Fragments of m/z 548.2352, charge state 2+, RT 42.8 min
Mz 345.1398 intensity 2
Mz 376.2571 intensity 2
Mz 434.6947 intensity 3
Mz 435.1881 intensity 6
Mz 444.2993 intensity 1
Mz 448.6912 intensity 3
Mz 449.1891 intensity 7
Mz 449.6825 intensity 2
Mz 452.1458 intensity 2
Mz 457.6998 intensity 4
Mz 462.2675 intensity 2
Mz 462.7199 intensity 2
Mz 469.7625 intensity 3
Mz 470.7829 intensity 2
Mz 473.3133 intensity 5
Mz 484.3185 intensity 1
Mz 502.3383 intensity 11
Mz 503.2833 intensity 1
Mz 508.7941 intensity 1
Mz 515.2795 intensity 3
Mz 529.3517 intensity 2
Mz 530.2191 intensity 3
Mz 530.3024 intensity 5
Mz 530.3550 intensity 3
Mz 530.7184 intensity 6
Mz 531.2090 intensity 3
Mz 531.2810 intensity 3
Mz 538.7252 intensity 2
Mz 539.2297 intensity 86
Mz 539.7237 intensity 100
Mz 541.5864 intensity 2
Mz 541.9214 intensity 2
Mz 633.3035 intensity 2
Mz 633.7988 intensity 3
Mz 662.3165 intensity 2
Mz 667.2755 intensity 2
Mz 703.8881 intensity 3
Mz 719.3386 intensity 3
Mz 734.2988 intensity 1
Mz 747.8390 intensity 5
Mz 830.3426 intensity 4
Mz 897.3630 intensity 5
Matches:
1. QHYHQGYY: highly likely, 95%
Chemical formula: C51H62N14O14
Theoretical neutral mass: 1094.4570 Da
Precursor error: -1.0 ppm
Matched intensity: 70%
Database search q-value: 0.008
From protein: Heterogeneous nuclear ribonucleoprotein U (HNRNPU, Q00839)
Observed mass: 1094.456 Da
Order taken from the database: Q1-H2, Q5-G6
Assignments:
* 345.1398 = y2
* 530.2191 = y4
* 667.2755 = y5
* 830.3426 = y6
* 457.6998 = b7^2
* 734.2988 = b6-NH3
* 897.3630 = b7-NH3
* 448.6912 = b7-H2O^2
* 449.1891 = b7-NH3^2
* 539.2297 = precursor-H2O^2
* 539.7237 = precursor-NH3^2

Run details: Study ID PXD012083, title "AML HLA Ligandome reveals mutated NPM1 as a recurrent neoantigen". Organism(s): Homo sapiens. Conditions of this sample: material: peripheral blood mononuclear cells; clinical group: acute myeloid leukemia; extract: HLA-bound peptides (immunoprecipitation). No enzymatic digestion preceded the measurement of these peptides. Frag. method: CID.